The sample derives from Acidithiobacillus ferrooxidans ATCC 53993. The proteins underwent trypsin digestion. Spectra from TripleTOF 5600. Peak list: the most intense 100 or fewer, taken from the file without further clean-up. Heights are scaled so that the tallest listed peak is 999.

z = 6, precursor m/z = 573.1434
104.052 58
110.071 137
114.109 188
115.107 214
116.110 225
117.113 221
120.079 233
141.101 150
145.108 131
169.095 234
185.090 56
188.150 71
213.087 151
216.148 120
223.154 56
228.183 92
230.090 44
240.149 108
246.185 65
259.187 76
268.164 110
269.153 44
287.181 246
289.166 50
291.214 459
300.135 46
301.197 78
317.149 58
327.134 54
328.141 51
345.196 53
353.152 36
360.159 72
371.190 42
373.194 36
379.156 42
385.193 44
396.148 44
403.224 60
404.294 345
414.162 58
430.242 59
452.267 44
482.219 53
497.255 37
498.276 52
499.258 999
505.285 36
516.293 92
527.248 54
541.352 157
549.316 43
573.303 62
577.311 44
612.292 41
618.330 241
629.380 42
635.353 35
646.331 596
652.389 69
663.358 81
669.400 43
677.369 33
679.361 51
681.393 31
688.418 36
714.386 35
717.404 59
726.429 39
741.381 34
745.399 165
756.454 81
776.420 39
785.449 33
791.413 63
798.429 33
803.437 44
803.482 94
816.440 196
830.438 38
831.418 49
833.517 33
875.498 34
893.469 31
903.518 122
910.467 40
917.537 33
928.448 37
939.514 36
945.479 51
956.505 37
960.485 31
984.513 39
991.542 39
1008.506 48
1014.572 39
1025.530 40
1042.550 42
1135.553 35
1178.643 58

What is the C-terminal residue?
The residue is lysine (K).

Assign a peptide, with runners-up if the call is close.
[+144.1021]-AAPDFVAPAVMPDNSINEK[+144.1021]FQFSQHIK[+144.1021]
Assignment confidence: very strong
Alternative assignments: none close

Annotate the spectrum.
104.052 immonium M | 110.071 immonium H | 114.109 tag reporter | 115.107 tag reporter | 116.110 tag reporter | 117.113 tag reporter | 120.079 immonium F | 141.101 int(AP-CO) | 145.108 tag ion | 169.095 int(AP) | 185.090 int(PD-CO) | 188.150 a1 | 213.087 int(PD) | 216.148 b1 | 259.187 a2 | 268.164 int(VAP) | 287.181 b2 | 291.214 y1 | 404.294 y2 | 414.162 int(PDNS) | 452.267 y6 2+ | 499.258 b4 | 516.293 y7 2+ | 527.248 int(PDNSI) | 541.352 y3 | 549.316 int(EK[+144.1021]F) | 646.331 b5 | 652.389 y4-NH3 | 663.358 int(NEK[+144.1021]F) | 677.369 int(EK[+144.1021]FQ) | 717.404 y9-NH3 2+ | 745.399 b6 | 756.454 y5 | 798.429 b7-H2O | 816.440 b7 | 903.518 y6 | 984.513 b9 | 1178.643 y8